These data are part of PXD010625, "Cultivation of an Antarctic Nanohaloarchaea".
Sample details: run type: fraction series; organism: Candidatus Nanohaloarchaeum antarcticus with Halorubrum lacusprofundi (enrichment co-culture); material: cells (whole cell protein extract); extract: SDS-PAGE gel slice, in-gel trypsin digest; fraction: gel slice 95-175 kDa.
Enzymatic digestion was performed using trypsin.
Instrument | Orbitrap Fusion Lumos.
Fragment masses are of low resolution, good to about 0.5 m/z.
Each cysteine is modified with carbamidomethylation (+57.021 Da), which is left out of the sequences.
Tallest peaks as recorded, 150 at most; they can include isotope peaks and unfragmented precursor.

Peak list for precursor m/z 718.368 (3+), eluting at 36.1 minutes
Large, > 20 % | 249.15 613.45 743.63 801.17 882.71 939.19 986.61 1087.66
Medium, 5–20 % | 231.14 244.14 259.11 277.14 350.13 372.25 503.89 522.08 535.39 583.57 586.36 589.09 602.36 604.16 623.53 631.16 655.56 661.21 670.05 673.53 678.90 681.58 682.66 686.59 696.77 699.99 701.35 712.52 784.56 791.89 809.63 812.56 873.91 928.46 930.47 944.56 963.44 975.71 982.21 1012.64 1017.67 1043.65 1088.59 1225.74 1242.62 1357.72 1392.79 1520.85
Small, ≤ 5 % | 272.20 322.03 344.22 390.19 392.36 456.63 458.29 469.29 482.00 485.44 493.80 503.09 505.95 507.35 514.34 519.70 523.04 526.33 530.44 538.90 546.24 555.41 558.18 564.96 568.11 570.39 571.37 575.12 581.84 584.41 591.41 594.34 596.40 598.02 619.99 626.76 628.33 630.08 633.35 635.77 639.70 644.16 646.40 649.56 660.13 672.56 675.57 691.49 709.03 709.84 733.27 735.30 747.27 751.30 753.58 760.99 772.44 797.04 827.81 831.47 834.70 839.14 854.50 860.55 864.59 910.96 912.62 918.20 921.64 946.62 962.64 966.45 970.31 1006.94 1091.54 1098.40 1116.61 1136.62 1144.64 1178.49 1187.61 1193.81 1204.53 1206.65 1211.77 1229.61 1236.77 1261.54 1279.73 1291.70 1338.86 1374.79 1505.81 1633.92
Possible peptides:
1) EFLYDFLHASQESTIKPK	almost certain
Modified residues: none
Elemental formula: C100H149N23O30
Calculated mass: 2152.0841 Da
Backbone bonds with an ion: 13 of 17
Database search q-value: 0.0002
Order not shown by the fragments: E1-F2, H8-A9, Q11-E12, P17-K18
Peak identities: 244.14 (y2), 372.25 (y3), 485.44 (y4), 586.36 (y5), 673.53 (y6), 930.47 (y8), 1017.67 (y9), 1225.74 (y11), 613.45 (y11++), 670.05 (y12++), 743.63 (y13++), 801.17 (y14++), 882.71 (y15++), 939.19 (y16++), 277.14 (b2), 390.19 (b3), 928.46 (b7), 1136.62 (b9), 791.89 (y14-H2O++), 259.11 (b2-H2O), 249.15 (a2), 873.91 (y15-NH3++ or y15-H2O++)